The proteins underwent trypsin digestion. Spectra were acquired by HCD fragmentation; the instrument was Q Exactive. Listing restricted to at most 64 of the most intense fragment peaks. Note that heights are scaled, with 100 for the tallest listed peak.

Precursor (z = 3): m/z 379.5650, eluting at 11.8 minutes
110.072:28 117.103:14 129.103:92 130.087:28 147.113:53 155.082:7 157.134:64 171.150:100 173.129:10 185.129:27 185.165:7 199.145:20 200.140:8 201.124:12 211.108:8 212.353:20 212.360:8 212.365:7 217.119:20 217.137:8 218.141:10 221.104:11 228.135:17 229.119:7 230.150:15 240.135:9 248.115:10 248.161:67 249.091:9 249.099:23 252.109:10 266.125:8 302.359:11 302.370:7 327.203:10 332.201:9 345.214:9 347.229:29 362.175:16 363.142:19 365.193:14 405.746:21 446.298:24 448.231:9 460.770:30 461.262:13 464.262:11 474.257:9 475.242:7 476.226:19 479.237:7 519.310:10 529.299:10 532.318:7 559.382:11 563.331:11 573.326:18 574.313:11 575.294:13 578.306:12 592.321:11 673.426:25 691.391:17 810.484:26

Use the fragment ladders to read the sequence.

The precursor's neutral mass is 1135.673 Da, given m/z 379.5650 and charge 3+.

y fragments, read from the C-terminus, starting with one water and one proton (19.018):
y1 147.113: +128.095 = K
y2 248.161: +101.048 = T
y3 347.229: +99.068 = V
y4 446.298: +99.069 = V
y5 559.382: +113.084 = L/I
y6 673.426: +114.044 = N
y7 810.484: +137.058 = H
Gap from the last y ion to MH+: 326.20 = an open gap

Stepping through the b ions from the N-terminus, beginning from a proton (1.007):
b2 199.145: +198.138 = perhaps V + V
b3 327.203: +128.058 = Q
b4 464.262: +137.059 = H
b5 578.306: +114.044 = N
b6 691.391: +113.085 = L/I

These steps get as far as [198.138]QHNLVVTK, leaving the gaps open. I and L are not distinguished.

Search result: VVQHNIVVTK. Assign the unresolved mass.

The gap of 198.138 is VV, calculated 198.137.
Its calculated mass is 1135.671 Da, and the precursor gives 1135.673.

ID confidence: confident
Annotated peaks:
m/z 110.072: immonium H
m/z 129.103: y1-H2O
m/z 130.087: y1-NH3
m/z 147.113: y1
m/z 171.150: a2
m/z 173.129: internal VT-CO
m/z 199.145: b2
m/z 200.140: internal VQ-CO
m/z 201.124: internal VT
m/z 228.135: internal VQ
m/z 230.150: y2-H2O
m/z 248.161: y2
m/z 252.109: internal HN
m/z 266.125: internal QH
m/z 327.203: b3
m/z 347.229: y3
m/z 365.193: internal VQH
m/z 405.746: y7 2+
m/z 446.298: y4
m/z 460.770: y8-H2O 2+
m/z 461.262: y8-NH3 2+
m/z 464.262: b4
m/z 479.237: internal VQHN
m/z 519.310: y9 2+
m/z 559.382: y5
m/z 578.306: b5
m/z 673.426: y6
m/z 691.391: b6
m/z 810.484: y7